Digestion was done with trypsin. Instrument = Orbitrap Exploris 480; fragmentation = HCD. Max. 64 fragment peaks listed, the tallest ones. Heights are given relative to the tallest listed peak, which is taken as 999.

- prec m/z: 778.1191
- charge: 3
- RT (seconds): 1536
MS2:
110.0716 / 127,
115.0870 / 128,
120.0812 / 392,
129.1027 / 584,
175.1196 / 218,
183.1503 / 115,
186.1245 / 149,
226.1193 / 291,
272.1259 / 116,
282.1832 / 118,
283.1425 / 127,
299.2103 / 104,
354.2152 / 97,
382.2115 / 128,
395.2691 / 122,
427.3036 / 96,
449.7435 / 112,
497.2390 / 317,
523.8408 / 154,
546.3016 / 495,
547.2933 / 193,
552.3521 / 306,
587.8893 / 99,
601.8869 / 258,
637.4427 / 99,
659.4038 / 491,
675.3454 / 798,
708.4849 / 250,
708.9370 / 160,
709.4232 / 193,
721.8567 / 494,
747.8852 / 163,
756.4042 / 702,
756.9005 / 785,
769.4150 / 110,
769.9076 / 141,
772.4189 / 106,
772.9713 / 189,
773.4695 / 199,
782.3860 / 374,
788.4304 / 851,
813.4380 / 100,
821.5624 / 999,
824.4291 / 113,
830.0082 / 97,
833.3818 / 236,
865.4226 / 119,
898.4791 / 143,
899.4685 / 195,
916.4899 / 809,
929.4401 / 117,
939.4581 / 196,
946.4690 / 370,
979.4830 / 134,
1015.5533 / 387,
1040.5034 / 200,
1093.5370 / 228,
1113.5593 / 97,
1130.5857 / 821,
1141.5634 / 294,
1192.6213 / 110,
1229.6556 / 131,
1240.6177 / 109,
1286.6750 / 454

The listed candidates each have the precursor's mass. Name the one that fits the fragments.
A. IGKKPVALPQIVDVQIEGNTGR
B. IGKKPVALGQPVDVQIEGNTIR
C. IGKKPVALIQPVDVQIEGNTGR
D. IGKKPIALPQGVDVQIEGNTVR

(D)
The counts of b and y ions that match are 3 for A, 3 for B, 3 for C and 21 for D.

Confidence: confident, 99%
Ion assignments: 175.1196 is y_1+, 186.1245 is internal GK, 226.1193 is internal PQ, 272.1259 is internal GVD, 282.1832 is b_3-NH3+, 283.1425 is internal PQG, 299.2103 is b_3+, 382.2115 is internal PQGV, 395.2691 is internal PIAL, 427.3036 is b_4+, 449.7435 is y_8-H2O++, 497.2390 is internal PQGVD, 523.8408 is b_10++, 546.3016 is y_5+, 552.3521 is b_11++, 601.8869 is b_12++, 637.4427 is b_6+, 659.4038 is b_13++, 675.3454 is y_6+, 708.4849 is b_7+, 708.9370 is b_14++, 747.8852 is y_14-NH3++, 756.4042 is y_14++, 756.9005 is y_14++ isotope, 772.9713 is b_15++, 773.4695 is b_15++ isotope, 788.4304 is y_7+, 821.5624 is b_8+, 898.4791 is y_8-H2O+, 899.4685 is y_8-NH3+, 916.4899 is y_8+, 1015.5533 is y_9+, 1113.5593 is y_10-NH3+, 1130.5857 is y_10+, 1229.6556 is y_11+, 1286.6750 is y_12+